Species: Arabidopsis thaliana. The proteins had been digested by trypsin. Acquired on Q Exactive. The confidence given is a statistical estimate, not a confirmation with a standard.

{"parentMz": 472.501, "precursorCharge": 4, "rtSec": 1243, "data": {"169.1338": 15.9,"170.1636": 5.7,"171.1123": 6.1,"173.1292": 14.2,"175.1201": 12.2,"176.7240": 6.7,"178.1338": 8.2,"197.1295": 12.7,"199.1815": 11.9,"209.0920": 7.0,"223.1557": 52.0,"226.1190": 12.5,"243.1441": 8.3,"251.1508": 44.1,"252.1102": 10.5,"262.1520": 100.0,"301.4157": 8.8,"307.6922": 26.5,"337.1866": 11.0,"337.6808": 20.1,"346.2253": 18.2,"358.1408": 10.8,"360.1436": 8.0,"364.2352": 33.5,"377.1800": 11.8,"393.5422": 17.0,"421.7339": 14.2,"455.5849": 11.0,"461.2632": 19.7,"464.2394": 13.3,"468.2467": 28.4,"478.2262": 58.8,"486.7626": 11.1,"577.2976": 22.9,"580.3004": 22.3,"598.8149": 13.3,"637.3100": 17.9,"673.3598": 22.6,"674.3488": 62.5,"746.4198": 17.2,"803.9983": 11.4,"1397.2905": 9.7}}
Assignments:
175.12: y1
262.15: y2
377.18: y3
478.23: y4
577.30: y5
674.35: y6
337.68: y6^2
637.31: y11^2
251.15: b2
364.24: b3
307.69: b5^2
421.73: b7^2
346.23: b3-H2O
598.81: b10-NH3^2
223.16: a2
468.25: parent-NH3^4
169.13: int. PV-CO
197.13: int. PV
243.14: int. NK
252.11: int. HN
Potential peptides:
1. HIILHNNENKPVTN(deam)SR, 0.99
Mods: deamidation on N14
Elemental formula: C80H131N27O26
Bond coverage: 10 of 15
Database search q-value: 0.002
Observed mass: 1885.975 Da
Order taken from the database: H1-I2, L4-H5, E8-K10